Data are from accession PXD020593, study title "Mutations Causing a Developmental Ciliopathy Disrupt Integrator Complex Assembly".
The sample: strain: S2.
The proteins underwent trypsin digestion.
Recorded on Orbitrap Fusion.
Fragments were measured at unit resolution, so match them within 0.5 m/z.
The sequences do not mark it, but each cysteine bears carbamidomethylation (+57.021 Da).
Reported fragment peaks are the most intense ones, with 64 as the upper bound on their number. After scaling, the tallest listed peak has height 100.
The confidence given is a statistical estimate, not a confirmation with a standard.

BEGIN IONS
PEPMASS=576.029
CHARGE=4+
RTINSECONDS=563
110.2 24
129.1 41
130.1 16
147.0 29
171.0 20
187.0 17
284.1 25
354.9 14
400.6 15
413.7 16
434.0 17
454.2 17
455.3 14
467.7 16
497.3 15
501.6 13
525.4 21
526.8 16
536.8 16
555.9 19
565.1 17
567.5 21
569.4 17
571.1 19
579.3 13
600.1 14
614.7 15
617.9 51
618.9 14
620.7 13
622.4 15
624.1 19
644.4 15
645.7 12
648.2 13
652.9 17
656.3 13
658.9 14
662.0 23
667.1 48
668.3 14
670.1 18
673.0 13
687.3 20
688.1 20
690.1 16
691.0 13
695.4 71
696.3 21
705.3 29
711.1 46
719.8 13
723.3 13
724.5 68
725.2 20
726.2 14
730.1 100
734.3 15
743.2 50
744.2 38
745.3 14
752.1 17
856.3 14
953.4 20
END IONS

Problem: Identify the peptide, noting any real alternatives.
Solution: LGNQTHQNSSPSGHISSDVAHK
Assignment confidence: 99%

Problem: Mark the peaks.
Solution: y1 = 147.0; y2 = 284.1; y4 = 454.2; y6 = 656.3; y7 = 743.2; y8 = 856.3; y12++ = 617.9; y20+++ = 711.1; y21+++ = 730.1; b2 = 171.0; b14++ = 723.3; y1-H2O = 129.1; y9++ or b5-NH3 = 497.3; y5 or y11++ = 569.4